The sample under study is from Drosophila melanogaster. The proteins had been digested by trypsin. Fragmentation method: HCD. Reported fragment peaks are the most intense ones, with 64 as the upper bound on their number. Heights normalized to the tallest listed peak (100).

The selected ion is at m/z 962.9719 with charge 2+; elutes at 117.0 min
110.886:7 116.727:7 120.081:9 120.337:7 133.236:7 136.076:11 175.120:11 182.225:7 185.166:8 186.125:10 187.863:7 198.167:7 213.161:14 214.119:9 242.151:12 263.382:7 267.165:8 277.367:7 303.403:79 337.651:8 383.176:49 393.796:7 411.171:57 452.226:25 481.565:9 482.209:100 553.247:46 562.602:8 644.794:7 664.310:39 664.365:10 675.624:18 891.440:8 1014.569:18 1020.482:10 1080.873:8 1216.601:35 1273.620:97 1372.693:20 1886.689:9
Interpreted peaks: 175.120 y1 +R | 452.226 y3 +YN | 664.310 y5 +PD | 891.440 y7 +NL | 1020.482 y8 +E | 1216.601 y10 +PV | 1273.620 y11 +G | 1372.693 y12 +V | 411.171 b4 | 482.209 b5 +A | 553.247 b6 +A | 383.176 a4 | 242.151 int AVA | 136.076 immonium Y
Candidates, best first:
1. C(pyrocam)PAVAAVGPVENLPDYNR	fair, 70%